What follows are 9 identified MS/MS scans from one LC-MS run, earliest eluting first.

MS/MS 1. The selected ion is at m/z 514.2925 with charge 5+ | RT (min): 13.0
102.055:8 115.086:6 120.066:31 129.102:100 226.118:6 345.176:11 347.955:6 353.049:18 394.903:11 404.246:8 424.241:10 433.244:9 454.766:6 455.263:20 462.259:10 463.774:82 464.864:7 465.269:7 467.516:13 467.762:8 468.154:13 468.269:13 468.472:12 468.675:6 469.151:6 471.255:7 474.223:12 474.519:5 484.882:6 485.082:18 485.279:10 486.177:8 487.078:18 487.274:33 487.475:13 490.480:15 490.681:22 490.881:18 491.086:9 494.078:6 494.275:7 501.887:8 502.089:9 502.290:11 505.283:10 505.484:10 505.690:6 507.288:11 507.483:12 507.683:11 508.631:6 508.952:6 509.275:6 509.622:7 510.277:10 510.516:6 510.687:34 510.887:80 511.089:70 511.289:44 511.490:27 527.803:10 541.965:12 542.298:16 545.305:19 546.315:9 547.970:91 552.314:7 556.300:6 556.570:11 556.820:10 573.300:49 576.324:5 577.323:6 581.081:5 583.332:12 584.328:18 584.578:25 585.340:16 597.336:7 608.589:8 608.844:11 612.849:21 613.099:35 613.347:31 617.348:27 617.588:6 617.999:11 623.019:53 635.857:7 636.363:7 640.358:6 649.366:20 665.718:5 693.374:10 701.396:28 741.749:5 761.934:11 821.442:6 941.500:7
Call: RDTTVKPGAKKDTKDSRPKLPQT
How sure: 99%
Backbone bonds with an ion: 11 of 22; Observed mass: 2566.426 Da
Identified fragments: [(102.06, "y1-H2O"), (120.07, "y1"), (226.12, "internal-PGA"), (345.18, "y3"), (394.90, "b11³⁺"), (424.24, "y11³⁺"), (433.24, "b12³⁺"), (454.77, "y8-H2O²⁺"), (455.26, "y8-NH3²⁺"), (463.77, "y8²⁺"), (474.22, "b4"), (505.28, "y13³⁺"), (509.62, "b14³⁺"), (510.69, "p-H2O⁵⁺"), (510.89, "p-NH3⁵⁺"), (511.09, "p-NH3⁵⁺ M+1"), (511.29, "p-NH3⁵⁺ M+2"), (511.49, "p-NH3⁵⁺ M+3"), (527.80, "b10²⁺"), (545.31, "a5"), (547.97, "b15³⁺"), (573.30, "b5"), (576.32, "y10-H2O²⁺"), (583.33, "b11-NH3²⁺"), (585.34, "y10²⁺"), (597.34, "internal-PGAKKD"), (623.02, "y17³⁺"), (635.86, "y11²⁺"), (636.36, "y11²⁺ M+1"), (640.36, "b12-H2O²⁺"), (649.37, "b12²⁺"), (665.72, "y18³⁺"), (693.37, "y12²⁺"), (701.40, "b6"), (741.75, "b20³⁺"), (821.44, "b15²⁺")]

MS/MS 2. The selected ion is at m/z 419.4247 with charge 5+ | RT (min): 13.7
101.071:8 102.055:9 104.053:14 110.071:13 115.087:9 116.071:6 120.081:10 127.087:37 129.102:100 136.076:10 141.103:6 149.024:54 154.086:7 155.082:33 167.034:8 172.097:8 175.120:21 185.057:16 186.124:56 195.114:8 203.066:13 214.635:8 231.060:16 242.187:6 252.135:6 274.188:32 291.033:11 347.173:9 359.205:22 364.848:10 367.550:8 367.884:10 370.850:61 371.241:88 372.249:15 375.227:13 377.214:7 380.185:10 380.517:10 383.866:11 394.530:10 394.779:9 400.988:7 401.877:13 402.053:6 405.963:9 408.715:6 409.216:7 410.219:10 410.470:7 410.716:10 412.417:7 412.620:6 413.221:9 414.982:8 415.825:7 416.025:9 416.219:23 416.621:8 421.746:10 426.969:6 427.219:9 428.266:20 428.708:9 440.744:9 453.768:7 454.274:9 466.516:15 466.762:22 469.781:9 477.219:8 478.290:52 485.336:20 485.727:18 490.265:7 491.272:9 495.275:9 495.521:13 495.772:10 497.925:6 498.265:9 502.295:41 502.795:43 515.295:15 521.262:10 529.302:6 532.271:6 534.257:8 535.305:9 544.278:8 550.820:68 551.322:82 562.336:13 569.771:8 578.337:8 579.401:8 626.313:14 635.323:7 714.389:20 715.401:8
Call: DDMKTHKNPALKAQSGPVR
How sure: 99%
Backbone bonds with an ion: 13 of 18; Observed mass: 2092.087 Da
Identified fragments: [(101.07, "Imm-Q"), (104.05, "Imm-M"), (110.07, "Imm-H"), (175.12, "y1"), (186.12, "y3²⁺"), (203.07, "a2"), (214.64, "y4²⁺"), (231.06, "b2"), (274.19, "y2"), (371.24, "y3"), (375.23, "y11³⁺"), (380.19, "b10³⁺"), (380.52, "b10³⁺ M+1"), (415.83, "p-H2O⁵⁺"), (416.03, "p-NH3⁵⁺"), (421.75, "y8²⁺"), (428.27, "y4"), (428.71, "b7²⁺"), (469.78, "y9-NH3²⁺"), (477.22, "b8-NH3²⁺"), (478.29, "y9²⁺"), (485.73, "b8²⁺"), (498.27, "y5-NH3"), (515.30, "y5"), (534.26, "b9²⁺"), (535.31, "y15³⁺"), (562.34, "y11²⁺"), (569.77, "b10²⁺"), (626.31, "b11²⁺"), (714.39, "y7")]

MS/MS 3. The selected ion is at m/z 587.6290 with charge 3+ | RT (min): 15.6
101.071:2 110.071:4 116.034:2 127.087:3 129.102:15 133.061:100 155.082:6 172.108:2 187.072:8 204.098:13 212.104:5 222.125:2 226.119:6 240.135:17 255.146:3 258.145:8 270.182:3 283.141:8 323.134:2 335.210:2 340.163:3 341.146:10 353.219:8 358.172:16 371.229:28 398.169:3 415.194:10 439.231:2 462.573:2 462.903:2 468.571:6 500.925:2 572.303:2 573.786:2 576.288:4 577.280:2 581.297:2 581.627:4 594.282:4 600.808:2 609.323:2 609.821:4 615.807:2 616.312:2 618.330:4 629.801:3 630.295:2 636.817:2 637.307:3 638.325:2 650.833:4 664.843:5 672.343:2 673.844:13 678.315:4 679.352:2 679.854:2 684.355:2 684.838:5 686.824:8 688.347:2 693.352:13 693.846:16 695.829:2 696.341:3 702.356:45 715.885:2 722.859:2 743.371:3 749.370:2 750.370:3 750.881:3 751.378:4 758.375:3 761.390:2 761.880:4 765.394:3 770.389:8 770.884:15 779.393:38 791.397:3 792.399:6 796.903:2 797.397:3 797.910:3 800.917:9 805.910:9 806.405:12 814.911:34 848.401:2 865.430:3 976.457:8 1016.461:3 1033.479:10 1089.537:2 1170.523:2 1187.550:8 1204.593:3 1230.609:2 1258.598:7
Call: EKLPGQGVHSQGQGPGAN
How sure: 99%
Backbone bonds with an ion: 8 of 17; Observed mass: 1759.865 Da
Identified fragments: [(101.07, "Imm-Q"), (110.07, "Imm-H"), (116.03, "y1-NH3"), (127.09, "internal-PG-CO"), (133.06, "y1"), (155.08, "internal-PG"), (187.07, "y2-NH3"), (204.10, "y2"), (212.10, "internal-GPG"), (226.12, "internal-PGA"), (240.14, "b2-H2O"), (258.15, "b2"), (283.14, "internal-PGQ"), (340.16, "y4-H2O"), (341.15, "y4-NH3"), (353.22, "b3-H2O"), (358.17, "y4"), (371.23, "b3"), (398.17, "y5-NH3"), (415.19, "y5"), (439.23, "internal-PGQGV"), (572.30, "b11-H2O²⁺"), (576.29, "internal-PGQGVH"), (581.63, "p-H2O³⁺"), (600.81, "b12-H2O²⁺"), (609.82, "b12²⁺"), (664.84, "b13-H2O²⁺"), (673.84, "b13²⁺"), (686.82, "y15-H2O²⁺"), (693.35, "b7-NH3"), (693.85, "b14-NH3²⁺"), (695.83, "y15²⁺"), (702.36, "b14²⁺"), (743.37, "y16-H2O²⁺"), (750.88, "b15²⁺"), (751.38, "b15²⁺ M+1"), (770.39, "b16-H2O²⁺"), (770.88, "b16-NH3²⁺"), (779.39, "b16²⁺"), (805.91, "b17-H2O²⁺"), (806.41, "b17-NH3²⁺"), (814.91, "b17²⁺"), (1033.48, "y11-H2O")]

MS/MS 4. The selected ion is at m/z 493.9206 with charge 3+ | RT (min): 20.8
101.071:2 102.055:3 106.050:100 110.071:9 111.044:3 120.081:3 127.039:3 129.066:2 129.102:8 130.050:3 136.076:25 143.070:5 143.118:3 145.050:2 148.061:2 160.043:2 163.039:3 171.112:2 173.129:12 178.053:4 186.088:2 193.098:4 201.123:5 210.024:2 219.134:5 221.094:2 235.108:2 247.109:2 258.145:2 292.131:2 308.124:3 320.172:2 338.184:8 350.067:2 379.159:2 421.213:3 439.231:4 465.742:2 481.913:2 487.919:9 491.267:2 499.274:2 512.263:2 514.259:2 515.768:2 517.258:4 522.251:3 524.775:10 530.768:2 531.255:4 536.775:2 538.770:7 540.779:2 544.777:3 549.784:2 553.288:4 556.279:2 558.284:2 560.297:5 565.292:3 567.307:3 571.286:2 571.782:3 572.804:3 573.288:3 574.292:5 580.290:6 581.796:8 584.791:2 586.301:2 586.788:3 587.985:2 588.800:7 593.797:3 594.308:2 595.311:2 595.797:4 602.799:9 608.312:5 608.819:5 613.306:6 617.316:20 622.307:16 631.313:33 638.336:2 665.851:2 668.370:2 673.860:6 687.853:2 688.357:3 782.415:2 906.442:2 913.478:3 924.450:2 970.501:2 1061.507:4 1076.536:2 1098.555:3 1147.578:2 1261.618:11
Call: SIHTKTTSGYAGGLS
How sure: 99%
Backbone bonds with an ion: 10 of 14; Observed mass: 1478.740 Da
Identified fragments: [(101.07, "internal-AG-CO"), (106.05, "y1"), (110.07, "Imm-H"), (129.07, "internal-AG"), (136.08, "Imm-Y"), (143.12, "internal-GL-CO"), (171.11, "internal-GL"), (173.13, "a2"), (186.09, "internal-AGG"), (193.10, "internal-GY-CO"), (201.12, "b2"), (219.13, "y2"), (221.09, "internal-GY"), (235.11, "internal-YA"), (258.15, "y3-H2O"), (292.13, "internal-GYA"), (308.12, "internal-SGY"), (320.17, "b3-H2O"), (338.18, "b3"), (379.16, "internal-SGYA"), (421.21, "b4-H2O"), (439.23, "b4"), (487.92, "p-H2O³⁺"), (512.26, "y11-H2O²⁺"), (538.77, "b10²⁺"), (565.29, "b11-H2O²⁺"), (571.78, "y12²⁺"), (574.29, "b11²⁺"), (593.80, "b12-H2O²⁺"), (602.80, "b12²⁺"), (622.31, "b13-H2O²⁺"), (631.31, "b13²⁺"), (668.37, "b6"), (687.85, "b14²⁺"), (688.36, "y14-NH3²⁺"), (913.48, "b9"), (1076.54, "b10"), (1147.58, "b11"), (1261.62, "b13")]

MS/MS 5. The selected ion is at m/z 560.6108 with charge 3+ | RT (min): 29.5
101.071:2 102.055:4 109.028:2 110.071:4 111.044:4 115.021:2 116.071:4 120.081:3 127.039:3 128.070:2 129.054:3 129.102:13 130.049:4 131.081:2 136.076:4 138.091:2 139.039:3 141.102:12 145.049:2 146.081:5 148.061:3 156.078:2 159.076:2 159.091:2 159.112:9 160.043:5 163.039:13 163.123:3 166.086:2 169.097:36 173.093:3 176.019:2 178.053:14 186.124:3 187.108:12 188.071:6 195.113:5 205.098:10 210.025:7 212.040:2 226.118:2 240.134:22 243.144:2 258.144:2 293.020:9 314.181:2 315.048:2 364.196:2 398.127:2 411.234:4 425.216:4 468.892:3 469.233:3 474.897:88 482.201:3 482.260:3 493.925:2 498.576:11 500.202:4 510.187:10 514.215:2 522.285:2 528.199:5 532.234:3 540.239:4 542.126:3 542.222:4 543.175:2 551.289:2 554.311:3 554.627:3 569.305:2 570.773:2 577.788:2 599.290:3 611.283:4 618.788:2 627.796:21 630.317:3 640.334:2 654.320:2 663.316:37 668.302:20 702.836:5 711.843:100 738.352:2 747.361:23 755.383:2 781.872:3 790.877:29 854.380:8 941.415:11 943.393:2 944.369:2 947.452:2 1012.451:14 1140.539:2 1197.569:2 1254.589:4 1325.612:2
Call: VSAPAGGKASWGADRSY
How sure: 99%
Backbone bonds with an ion: 14 of 16; Observed mass: 1678.811 Da
Identified fragments: [(131.08, "internal-SA-CO"), (136.08, "Imm-Y"), (159.08, "internal-SA"), (159.09, "Imm-W"), (159.11, "a2"), (169.10, "b2-H2O"), (186.12, "internal-GK"), (187.11, "b2"), (226.12, "internal-PAG"), (240.13, "b3-H2O"), (243.14, "internal-GGK"), (258.14, "b3"), (314.18, "internal-AGGK"), (411.23, "internal-PAGGK"), (425.22, "y3"), (474.90, "y14³⁺"), (498.58, "y15³⁺"), (540.24, "y4"), (570.77, "y10²⁺"), (599.29, "y11²⁺"), (611.28, "y5"), (618.79, "y12-H2O²⁺"), (627.80, "y12²⁺"), (663.32, "y13²⁺"), (668.30, "y6"), (702.84, "y14-H2O²⁺"), (711.84, "y14²⁺"), (738.35, "y15-H2O²⁺"), (747.36, "y15²⁺"), (781.87, "y16-H2O²⁺"), (790.88, "y16²⁺"), (854.38, "y7"), (941.42, "y8"), (1012.45, "y9"), (1140.54, "y10"), (1197.57, "y11"), (1254.59, "y12"), (1325.61, "y13")]

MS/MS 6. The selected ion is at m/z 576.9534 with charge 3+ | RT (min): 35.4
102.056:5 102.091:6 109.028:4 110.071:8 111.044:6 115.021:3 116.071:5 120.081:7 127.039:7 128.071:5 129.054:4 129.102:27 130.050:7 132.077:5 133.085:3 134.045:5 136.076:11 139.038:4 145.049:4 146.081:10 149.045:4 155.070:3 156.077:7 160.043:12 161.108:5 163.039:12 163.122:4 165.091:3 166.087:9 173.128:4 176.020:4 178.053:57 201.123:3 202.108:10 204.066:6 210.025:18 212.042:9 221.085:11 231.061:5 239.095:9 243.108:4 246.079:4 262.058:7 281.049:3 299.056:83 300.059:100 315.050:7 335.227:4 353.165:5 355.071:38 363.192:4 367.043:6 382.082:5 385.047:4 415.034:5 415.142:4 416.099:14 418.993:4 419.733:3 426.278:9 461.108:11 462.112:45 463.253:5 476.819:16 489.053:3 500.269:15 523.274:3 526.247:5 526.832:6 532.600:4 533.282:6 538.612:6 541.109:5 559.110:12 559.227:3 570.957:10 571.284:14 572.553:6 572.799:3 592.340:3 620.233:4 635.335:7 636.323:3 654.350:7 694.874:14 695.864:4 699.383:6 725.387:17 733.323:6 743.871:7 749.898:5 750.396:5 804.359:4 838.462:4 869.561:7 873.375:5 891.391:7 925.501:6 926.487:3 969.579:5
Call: DDTKC[+57.0215]LASIAKKTYD
How sure: 90%
Backbone bonds with an ion: 12 of 14; Observed mass: 1727.838 Da
Identified fragments: [(134.05, "y1"), (136.08, "Imm-Y"), (231.06, "b2"), (363.19, "y6²⁺"), (419.73, "y7²⁺"), (463.25, "y8²⁺"), (500.27, "y13³⁺"), (526.25, "y4"), (538.61, "y14³⁺"), (570.96, "p-H2O³⁺"), (571.28, "p-NH3³⁺"), (620.23, "b5"), (635.34, "y11²⁺"), (636.32, "y5-H2O"), (654.35, "y5"), (699.38, "y12²⁺"), (725.39, "y6"), (733.32, "b6"), (749.90, "y13²⁺"), (750.40, "y13²⁺ M+1"), (804.36, "b7"), (838.46, "y7"), (873.38, "b8-H2O"), (891.39, "b8"), (925.50, "y8")]

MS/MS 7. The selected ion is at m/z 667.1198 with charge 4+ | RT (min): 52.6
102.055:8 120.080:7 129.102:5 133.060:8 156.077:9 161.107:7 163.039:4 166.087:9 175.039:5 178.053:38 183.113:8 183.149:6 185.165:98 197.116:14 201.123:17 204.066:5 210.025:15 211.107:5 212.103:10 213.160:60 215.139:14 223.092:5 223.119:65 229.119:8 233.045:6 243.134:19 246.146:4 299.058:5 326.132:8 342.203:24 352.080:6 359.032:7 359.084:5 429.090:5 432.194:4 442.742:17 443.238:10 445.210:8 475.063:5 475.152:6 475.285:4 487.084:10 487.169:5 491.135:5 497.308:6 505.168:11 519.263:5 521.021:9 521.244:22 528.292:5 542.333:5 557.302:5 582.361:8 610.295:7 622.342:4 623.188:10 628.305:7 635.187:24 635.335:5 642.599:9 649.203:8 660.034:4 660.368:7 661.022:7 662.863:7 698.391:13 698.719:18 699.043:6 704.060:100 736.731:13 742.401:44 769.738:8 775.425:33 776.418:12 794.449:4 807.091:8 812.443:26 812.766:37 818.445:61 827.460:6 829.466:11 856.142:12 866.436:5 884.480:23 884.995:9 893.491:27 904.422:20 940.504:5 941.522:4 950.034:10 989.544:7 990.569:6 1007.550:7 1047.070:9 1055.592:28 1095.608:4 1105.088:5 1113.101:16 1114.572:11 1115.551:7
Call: VLEVDPNIQAVRTQEKEQIKTLN
How sure: 99%
Backbone bonds with an ion: 11 of 22; Observed mass: 2664.450 Da
Identified fragments: [(102.06, "Imm-E"), (133.06, "y1"), (185.17, "a2"), (212.10, "internal-PN"), (213.16, "b2"), (215.14, "internal-TL"), (229.12, "y2-NH3"), (243.13, "internal-LE"), (246.15, "y2"), (342.20, "b3"), (475.29, "y4"), (635.34, "b6-H2O"), (662.86, "p-NH3⁴⁺"), (704.06, "y18³⁺"), (742.40, "y19³⁺"), (775.43, "y20³⁺"), (818.45, "y21³⁺"), (827.46, "y7-H2O"), (829.47, "y14²⁺"), (856.14, "y22³⁺"), (884.48, "y15-H2O²⁺"), (885.00, "y15-NH3²⁺"), (893.49, "y15²⁺"), (941.52, "y16-NH3²⁺"), (950.03, "y16²⁺"), (1047.07, "y18-NH3²⁺"), (1055.59, "y18²⁺"), (1113.10, "y19²⁺")]

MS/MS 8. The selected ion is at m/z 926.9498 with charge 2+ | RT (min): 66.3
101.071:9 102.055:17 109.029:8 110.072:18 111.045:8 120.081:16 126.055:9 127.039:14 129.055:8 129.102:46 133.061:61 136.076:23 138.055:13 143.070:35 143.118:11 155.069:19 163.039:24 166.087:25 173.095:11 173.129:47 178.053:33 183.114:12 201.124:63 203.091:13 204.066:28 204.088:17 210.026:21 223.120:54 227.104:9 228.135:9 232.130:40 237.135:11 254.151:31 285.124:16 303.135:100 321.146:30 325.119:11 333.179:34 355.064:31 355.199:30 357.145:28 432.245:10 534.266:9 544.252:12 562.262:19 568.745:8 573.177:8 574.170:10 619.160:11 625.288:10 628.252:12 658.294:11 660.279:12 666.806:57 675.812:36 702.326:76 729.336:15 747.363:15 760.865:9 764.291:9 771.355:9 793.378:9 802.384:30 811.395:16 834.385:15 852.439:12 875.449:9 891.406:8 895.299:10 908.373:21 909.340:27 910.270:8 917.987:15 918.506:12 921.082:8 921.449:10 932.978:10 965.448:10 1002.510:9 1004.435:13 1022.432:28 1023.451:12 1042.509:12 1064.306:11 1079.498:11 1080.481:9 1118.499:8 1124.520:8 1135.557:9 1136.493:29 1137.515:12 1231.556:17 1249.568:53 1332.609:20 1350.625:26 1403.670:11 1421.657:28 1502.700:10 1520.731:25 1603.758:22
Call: GGLGGGYGGASGMGGITAVTVN
How sure: 99%
Backbone bonds with an ion: 12 of 21; Observed mass: 1851.885 Da
Identified fragments: [(133.06, "y1"), (136.08, "Imm-Y"), (228.14, "b3"), (232.13, "y2"), (333.18, "y3"), (432.25, "y4"), (534.27, "a7"), (544.25, "b7-H2O"), (562.26, "b7"), (658.29, "b9-H2O"), (729.34, "b10-H2O"), (834.39, "b11"), (891.41, "b12"), (1002.51, "y11-NH3"), (1004.44, "b13-H2O"), (1022.43, "b13"), (1136.49, "b15"), (1231.56, "b16-H2O"), (1249.57, "b16"), (1332.61, "b17-H2O"), (1350.63, "b17"), (1403.67, "b18-H2O"), (1421.66, "b18"), (1502.70, "b19-H2O"), (1520.73, "b19"), (1603.76, "b20-H2O")]

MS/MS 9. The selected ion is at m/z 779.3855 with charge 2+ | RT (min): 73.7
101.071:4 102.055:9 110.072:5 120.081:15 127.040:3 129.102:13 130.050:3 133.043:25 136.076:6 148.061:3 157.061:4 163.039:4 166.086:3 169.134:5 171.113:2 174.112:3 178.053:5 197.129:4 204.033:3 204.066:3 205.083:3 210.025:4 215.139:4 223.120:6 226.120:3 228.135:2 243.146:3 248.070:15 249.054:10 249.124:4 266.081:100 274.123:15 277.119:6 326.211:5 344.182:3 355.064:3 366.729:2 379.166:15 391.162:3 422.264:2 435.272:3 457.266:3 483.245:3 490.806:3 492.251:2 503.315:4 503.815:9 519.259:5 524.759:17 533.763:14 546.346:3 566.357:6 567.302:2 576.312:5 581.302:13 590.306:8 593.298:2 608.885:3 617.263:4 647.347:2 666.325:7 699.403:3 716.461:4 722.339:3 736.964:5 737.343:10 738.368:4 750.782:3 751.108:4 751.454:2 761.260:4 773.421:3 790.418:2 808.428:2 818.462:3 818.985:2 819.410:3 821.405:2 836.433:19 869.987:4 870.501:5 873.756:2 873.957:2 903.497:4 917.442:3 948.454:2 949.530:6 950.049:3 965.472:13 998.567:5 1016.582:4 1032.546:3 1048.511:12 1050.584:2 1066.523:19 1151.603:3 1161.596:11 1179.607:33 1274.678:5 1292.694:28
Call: FENKFAVETLIC[+57.0215]S
How sure: 99%
Backbone bonds with an ion: 10 of 12; Observed mass: 1556.756 Da
Identified fragments: [(102.06, "Imm-E"), (120.08, "Imm-F"), (133.04, "Imm-C(cam)"), (171.11, "internal-AV"), (197.13, "internal-TL-H2O"), (215.14, "internal-TL"), (243.15, "internal-NK"), (248.07, "y2-H2O"), (249.12, "a2"), (266.08, "y2"), (274.12, "internal-IC[+57.0215]"), (277.12, "b2"), (344.18, "internal-ETL"), (379.17, "y3"), (391.16, "b3"), (457.27, "internal-ETLI"), (483.25, "b8²⁺"), (492.25, "y4"), (519.26, "b4"), (524.76, "b9-H2O²⁺"), (533.76, "b9²⁺"), (581.30, "b10-H2O²⁺"), (590.31, "b10²⁺"), (593.30, "y5"), (666.33, "b5"), (722.34, "y6"), (819.41, "b7-NH3"), (821.41, "y7"), (836.43, "b7"), (948.45, "b8-NH3"), (965.47, "b8"), (1048.51, "b9-H2O"), (1066.52, "b9"), (1161.60, "b10-H2O"), (1179.61, "b10"), (1274.68, "b11-H2O"), (1292.69, "b11")]

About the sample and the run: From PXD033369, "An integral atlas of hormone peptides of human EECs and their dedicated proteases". Source species: Homo sapiens. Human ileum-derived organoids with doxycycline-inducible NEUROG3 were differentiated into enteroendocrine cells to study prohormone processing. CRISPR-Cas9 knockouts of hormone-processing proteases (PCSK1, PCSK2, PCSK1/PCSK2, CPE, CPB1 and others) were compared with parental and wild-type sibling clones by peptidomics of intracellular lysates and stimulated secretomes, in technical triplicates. Sample conditions: genotype: CPE knockout. Prep note: protease digestion skipped. The peptides were measured on Orbitrap Exploris 480.